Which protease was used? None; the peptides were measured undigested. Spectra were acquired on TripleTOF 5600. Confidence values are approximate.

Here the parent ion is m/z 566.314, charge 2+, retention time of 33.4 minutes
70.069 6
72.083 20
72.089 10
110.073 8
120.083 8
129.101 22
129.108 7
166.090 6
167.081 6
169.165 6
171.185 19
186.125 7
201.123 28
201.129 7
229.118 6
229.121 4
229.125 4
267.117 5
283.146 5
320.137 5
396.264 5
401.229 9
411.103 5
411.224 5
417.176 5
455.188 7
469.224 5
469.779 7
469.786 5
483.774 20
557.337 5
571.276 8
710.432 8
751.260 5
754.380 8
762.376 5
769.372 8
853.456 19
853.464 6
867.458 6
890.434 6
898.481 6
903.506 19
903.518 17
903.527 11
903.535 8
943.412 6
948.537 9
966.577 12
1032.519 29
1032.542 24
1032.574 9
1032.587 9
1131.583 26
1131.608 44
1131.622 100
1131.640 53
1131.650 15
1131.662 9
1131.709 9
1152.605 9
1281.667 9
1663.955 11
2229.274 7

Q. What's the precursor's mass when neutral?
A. Multiplying (m/z − 1.00728) by 2 gives a neutral mass of 1130.613 Da.

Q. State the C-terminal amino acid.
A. Phenylalanine (F).

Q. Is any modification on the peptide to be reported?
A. No modifications to list.

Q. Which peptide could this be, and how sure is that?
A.
1) VEADRPGKLF | almost certain

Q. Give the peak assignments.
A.
- parent, 1131.622
- a2, 201.123
- y9, 1032.542
- imm. V, 72.083
- b9^2, 483.774
- b8, 853.456
- y8, 903.506
- b9-18, 948.537
- imm. F, 120.083
- b5, 571.276
- b2, 229.118

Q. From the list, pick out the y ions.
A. y8 and y9.

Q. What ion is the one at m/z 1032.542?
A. m/z 1032.542 is assigned as y9, that is, the last 9 residues (EADRPGKLF), charge 1+.